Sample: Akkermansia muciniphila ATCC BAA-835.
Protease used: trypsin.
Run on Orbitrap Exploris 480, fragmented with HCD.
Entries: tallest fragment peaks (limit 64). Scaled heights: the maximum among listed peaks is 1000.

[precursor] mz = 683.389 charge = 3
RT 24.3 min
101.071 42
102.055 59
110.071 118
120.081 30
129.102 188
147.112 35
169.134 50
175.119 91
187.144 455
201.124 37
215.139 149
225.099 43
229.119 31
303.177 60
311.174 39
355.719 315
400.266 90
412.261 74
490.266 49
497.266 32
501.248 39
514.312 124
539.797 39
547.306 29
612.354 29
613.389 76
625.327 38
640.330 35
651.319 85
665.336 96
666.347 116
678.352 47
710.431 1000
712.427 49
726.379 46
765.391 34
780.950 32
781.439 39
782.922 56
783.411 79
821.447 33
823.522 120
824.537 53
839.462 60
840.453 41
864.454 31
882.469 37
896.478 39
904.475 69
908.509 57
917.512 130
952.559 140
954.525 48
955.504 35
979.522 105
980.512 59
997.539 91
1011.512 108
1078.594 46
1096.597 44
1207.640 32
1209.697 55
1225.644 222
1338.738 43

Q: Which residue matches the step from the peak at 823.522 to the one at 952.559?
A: The residue matching the gap of 129.037 is glutamate (E), residue mass 129.043.

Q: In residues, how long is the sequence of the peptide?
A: Its length is 19 residues.

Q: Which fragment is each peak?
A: 710.431 y6, 187.144 a2, 355.719 y6++, 1225.644 b12, 215.139 b2, 952.559 y8, 917.512 y17++, 514.312 y4, 823.522 y7, 110.071 imm. H, 979.522 b10-H2O, 997.539 b10, 175.119 y1, 400.266 y3, 412.261 y7++, 839.462 b8, 102.055 imm. E, 908.509 y17-H2O++, 1209.697 y11, 490.266 b10-H2O++, 712.427 y13++, 1078.594 b11-H2O, 726.379 b7, 1096.597 b11, 1338.738 b13, 896.478 b9, 539.797 b11-H2O++, 311.174 PVN internal, 625.327 b6, 201.124 TV internal, 821.447 b8-H2O, 780.950 y14++, 1207.640 b12-H2O, 229.119 VE internal

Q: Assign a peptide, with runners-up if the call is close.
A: TITATHTLGTVELPVNPKR
Match probability: 99%
Close rivals: none

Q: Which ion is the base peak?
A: The peak at m/z 710.431 belongs to y6, i.e. the last 6 residues (PVNPKR), charge 1+.

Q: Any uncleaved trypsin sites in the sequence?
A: The enzyme failed to cut after K18, giving a count of 1.